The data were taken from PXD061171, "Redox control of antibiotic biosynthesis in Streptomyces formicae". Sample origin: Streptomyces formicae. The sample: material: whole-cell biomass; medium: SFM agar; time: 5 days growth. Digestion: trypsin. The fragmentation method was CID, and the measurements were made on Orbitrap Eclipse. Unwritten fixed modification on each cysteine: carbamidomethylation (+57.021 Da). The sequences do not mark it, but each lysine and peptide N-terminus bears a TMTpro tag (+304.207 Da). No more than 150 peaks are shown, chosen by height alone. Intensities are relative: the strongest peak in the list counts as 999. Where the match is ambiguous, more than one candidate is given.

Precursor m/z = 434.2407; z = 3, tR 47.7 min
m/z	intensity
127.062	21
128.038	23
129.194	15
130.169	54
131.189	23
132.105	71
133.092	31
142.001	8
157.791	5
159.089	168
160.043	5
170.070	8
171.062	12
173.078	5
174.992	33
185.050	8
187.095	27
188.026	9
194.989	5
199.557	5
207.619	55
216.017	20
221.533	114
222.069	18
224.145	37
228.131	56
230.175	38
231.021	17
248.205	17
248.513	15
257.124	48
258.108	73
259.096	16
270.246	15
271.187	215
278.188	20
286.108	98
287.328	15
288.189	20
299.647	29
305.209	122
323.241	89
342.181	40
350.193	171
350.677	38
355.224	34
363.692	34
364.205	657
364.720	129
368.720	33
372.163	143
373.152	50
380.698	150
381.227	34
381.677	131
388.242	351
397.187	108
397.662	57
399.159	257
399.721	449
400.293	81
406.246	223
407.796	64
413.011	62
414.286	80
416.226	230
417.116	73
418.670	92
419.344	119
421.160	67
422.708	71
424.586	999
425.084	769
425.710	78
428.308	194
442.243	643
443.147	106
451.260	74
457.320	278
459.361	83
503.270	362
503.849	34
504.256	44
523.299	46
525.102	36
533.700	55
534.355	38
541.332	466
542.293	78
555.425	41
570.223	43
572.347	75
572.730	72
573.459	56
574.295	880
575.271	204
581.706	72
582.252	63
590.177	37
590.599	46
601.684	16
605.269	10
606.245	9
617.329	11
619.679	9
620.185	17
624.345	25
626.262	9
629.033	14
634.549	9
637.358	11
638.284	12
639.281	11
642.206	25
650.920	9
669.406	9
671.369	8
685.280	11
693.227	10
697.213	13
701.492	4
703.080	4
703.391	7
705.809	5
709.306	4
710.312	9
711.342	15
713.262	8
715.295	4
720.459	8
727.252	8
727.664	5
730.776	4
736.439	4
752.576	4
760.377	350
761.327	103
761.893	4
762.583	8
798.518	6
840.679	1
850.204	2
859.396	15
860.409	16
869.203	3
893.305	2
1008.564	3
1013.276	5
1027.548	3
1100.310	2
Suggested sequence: HVWADGGVR
Posterior probability: 90%
PTMs: only the fixed ones | Molecular formula: C52[13C]7H90N16[15N]2O15 | Calculated mass: 1299.7009 Da | Observed mass: 1299.700 Da | Order not shown by the fragments: H1-V2, V8-R9
Fragment assignments: 159.09 is W immonium; 355.22 is b3-H2O++; 364.21 is b3++; 372.16 is y7-NH3++; 373.15 is int(WAD); 380.70 is y7++; 388.24 is y4; 399.72 is b4++; 414.29 is a1; 503.27 is y5; 541.33 is b2; 574.30 is y6; 760.38 is y7; 1027.55 is b7